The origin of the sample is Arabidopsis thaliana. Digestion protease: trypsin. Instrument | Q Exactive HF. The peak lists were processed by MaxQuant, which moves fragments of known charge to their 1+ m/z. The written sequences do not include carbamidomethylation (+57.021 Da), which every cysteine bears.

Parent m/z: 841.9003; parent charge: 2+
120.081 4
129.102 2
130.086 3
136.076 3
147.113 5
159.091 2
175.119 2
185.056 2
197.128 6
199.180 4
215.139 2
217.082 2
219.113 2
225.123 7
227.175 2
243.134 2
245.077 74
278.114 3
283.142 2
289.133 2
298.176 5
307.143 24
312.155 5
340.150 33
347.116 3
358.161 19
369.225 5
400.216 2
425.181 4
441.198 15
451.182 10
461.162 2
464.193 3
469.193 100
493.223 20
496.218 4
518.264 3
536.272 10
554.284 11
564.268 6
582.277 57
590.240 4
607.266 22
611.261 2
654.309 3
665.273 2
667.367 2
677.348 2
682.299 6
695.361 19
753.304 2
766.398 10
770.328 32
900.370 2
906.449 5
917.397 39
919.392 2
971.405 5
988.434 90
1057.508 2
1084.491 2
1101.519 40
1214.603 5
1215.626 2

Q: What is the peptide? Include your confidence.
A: (pyro)-QIDELIAFYNWCK
Posterior probability: 0.99
Not ruled out: n/a

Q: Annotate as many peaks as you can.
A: 120.081 -> immonium F, 129.102 -> y1-H2O, 130.086 -> y1-NH3, 136.076 -> immonium Y, 147.113 -> y1, 159.091 -> immonium W, 197.128 -> a2, 199.180 -> int. LI-CO, 215.139 -> int. EL-CO, 217.082 -> int. DE-CO, 219.113 -> int. AF, 225.123 -> b2, 227.175 -> int. LI, 243.134 -> int. EL, 245.077 -> int. DE, 278.114 -> int. YN, 289.133 -> y2-H2O, 307.143 -> y2, 312.155 -> a3, 340.150 -> b3, 347.116 -> int. WC, 358.161 -> int. IDE, 425.181 -> int. FYN, 441.198 -> a4, 451.182 -> b4-H2O, 461.162 -> int. NWC, 464.193 -> int. YNW, 469.193 -> b4, 493.223 -> y3, 496.218 -> int. AFYN, 554.284 -> a5, 564.268 -> b5-H2O, 582.277 -> b5, 590.240 -> y4-NH3, 607.266 -> y4, 611.261 -> int. FYNW, 667.367 -> a6, 677.348 -> b6-H2O, 695.361 -> b6, 753.304 -> y5-NH3, 766.398 -> b7, 770.328 -> y5, 900.370 -> y6-NH3, 917.397 -> y6, 971.405 -> y7-NH3, 988.434 -> y7, 1084.491 -> y8-NH3, 1101.519 -> y8, 1214.603 -> y9

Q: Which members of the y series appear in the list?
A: y1, y2, y3, y4, y5, y6, y7, y8 and y9.